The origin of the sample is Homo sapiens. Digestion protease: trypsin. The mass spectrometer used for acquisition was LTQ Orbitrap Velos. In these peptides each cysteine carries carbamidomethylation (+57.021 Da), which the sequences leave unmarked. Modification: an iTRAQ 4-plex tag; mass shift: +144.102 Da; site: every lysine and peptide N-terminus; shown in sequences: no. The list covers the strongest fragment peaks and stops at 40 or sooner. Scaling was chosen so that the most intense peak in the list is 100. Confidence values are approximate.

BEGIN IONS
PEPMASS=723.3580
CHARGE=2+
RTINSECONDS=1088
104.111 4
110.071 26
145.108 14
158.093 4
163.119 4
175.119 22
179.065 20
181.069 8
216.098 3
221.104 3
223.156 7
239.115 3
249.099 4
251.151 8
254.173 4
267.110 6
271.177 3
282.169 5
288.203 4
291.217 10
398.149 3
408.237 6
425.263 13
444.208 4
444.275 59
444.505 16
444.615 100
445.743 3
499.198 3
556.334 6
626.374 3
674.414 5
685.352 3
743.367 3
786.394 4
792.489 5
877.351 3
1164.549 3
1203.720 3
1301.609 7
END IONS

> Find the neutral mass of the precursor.
1444.701 Da, from (m/z − 1.00728) × 2.

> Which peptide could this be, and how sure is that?
* HTNYTMEHIR, confident, 99%

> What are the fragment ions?
175.119 is y1 | 288.203 is y2 | 425.263 is y3 | 685.352 is y5 | 786.394 is y6 | 1164.549 is y9 | 282.169 is b1 | 158.093 is y1-NH3 | 271.177 is y2-NH3 | 408.237 is y3-NH3 | 743.367 is b5-H2O | 254.173 is a1 | 398.149 is int. MEH | 499.198 is int. TMEH | 110.071 is H immonium | 145.108 is cleaved tag

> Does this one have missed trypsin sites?
There are none.